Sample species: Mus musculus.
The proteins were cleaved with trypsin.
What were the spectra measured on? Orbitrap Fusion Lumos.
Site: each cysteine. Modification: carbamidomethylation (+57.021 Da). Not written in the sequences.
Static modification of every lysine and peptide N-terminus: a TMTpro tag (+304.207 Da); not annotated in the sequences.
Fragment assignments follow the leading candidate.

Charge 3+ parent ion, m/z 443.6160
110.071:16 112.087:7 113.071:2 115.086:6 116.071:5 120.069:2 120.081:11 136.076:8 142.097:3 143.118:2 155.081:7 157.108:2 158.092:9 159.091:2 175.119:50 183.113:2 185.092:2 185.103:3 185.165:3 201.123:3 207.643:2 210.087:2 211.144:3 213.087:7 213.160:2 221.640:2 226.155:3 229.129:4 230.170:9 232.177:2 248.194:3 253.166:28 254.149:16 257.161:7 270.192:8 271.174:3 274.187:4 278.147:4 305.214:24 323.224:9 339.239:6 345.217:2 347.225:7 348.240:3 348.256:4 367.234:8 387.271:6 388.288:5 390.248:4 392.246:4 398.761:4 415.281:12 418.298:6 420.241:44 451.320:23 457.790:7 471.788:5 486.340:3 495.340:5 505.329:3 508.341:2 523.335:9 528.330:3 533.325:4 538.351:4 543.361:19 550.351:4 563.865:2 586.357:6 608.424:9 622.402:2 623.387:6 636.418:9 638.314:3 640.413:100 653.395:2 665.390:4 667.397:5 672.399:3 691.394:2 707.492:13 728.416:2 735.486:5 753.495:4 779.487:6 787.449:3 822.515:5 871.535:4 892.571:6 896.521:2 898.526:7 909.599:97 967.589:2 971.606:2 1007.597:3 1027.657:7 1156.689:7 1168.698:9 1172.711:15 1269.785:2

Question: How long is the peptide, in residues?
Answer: Residue count: 9.

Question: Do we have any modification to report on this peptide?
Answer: No, none to report.

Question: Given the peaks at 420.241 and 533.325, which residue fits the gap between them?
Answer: Difference 113.084, in line with leucine or isoleucine (L/I) (residue mass 113.084).

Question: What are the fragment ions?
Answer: 640.41 y_6+ | 909.60 y_8+ | 175.12 y_1+ | 420.24 b_1+ | 305.21 tag ion | 543.36 y_5+ | 254.15 int PGV | 158.09 y_1-NH3+ | 270.19 int LR | 367.23 int PGVI | 155.08 int PG | 112.09 imm R-NH3 | 257.16 y_2-NH3+ | 779.49 y_7-NH3+ | 387.27 y_3+ | 892.57 y_8-NH3+ | 623.39 y_6-NH3+ | 471.79 b_6++ | 533.33 b_2+ | 398.76 y_7++ | 274.19 y_2+ | 392.25 a_1+ | 390.25 y_7-NH3++ | 486.34 y_4+ | 505.33 a_2+ | 672.40 b_3-NH3+ | 185.17 int VI-CO | 528.33 b_7++ | 345.22 b_3++ | 213.16 int VI | 157.11 y_1-H2O+

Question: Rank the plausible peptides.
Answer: DLRPGVIVR [0.99]

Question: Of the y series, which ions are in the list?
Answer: y1, y2, y3, y4, y5, y6, y7 and y8.

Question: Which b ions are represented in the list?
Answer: b1, b2, b3, b6 and b7.